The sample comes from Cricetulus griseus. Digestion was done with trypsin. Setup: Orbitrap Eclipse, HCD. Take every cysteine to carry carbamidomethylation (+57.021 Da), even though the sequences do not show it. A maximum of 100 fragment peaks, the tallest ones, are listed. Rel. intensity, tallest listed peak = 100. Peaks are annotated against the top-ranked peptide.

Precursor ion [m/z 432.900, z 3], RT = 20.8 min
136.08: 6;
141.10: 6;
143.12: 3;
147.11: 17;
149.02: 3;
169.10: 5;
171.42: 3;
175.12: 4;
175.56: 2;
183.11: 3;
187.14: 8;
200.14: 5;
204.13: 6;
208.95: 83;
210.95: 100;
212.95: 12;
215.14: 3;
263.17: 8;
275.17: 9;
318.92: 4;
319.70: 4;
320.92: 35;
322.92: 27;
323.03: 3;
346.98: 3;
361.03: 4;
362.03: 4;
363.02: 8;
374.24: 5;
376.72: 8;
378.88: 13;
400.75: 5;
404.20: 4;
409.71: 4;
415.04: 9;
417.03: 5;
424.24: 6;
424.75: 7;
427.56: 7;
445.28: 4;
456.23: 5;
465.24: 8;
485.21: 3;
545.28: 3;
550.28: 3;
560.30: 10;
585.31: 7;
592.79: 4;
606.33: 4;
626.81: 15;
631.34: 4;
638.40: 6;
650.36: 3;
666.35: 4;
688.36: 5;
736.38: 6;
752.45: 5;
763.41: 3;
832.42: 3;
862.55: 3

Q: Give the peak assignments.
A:
m/z 147.11: y1+ +K
m/z 204.13: y2+ +G
m/z 275.17: y3+ +A
m/z 374.24: y4+ +V
m/z 445.28: y5+ +A
m/z 560.30: y6+ +D
m/z 631.34: y7+ +A
m/z 688.36: y8+ +G
m/z 832.42: y10+ +GS
m/z 465.24: y11++ +P
m/z 200.14: b2+ +AK
m/z 666.35: b8+
m/z 456.23: y11-H2O++
m/z 183.11: b2-NH3+

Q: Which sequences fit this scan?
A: AKPAPGSGADAVAGK
How sure: 99%

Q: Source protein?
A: U3 small nucleolar RNA-interacting protein 2 (Rrp9, G3H897), residues 11 to 25; number of other genes with the same peptide: 1.

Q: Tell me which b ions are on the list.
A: b2 and b8.

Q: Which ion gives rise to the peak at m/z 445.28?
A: The peak at m/z 445.28 is assigned to y5+, which represents the last 5 residues (AVAGK), charge 1+.

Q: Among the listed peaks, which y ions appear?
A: y1, y2, y3, y4, y5, y6, y7, y8, y10 and y11.